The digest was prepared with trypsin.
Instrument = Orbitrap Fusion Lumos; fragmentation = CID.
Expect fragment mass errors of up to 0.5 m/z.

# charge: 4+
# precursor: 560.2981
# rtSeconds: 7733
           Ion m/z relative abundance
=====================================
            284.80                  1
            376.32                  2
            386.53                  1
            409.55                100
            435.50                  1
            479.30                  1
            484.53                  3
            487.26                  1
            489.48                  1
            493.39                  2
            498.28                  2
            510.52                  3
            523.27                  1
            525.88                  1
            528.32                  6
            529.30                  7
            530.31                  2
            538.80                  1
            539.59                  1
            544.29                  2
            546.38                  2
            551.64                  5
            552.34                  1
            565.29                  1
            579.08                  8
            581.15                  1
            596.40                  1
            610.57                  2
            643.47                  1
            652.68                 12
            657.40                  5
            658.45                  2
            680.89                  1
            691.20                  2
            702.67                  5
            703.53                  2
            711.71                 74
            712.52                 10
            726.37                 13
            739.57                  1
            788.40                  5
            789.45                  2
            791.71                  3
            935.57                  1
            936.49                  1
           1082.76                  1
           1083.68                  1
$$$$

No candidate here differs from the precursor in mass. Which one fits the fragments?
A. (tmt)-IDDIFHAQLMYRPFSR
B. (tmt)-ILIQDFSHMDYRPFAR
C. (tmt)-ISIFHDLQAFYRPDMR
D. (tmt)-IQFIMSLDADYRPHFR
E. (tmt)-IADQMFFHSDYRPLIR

Option: E; peptide: (tmt)-IADQMFFHSDYRPLIR. Matched b and y ions stand at 3 for A, 3 for B, 1 for C, 1 for D and 19 for E.

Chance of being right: 0.99
Labelled peaks:
y4: 498.28
y6^2: 409.55
y8^2: 510.52
y9^2: 579.08
y10^2: 652.68
y11^2: 726.37
y11^3: 484.53
y12^2: 791.71
b3: 529.30
b4: 657.40
b5: 788.40
b10^2: 711.71
b3 13C: 530.31
b4 13C: 658.45
b5 13C: 789.45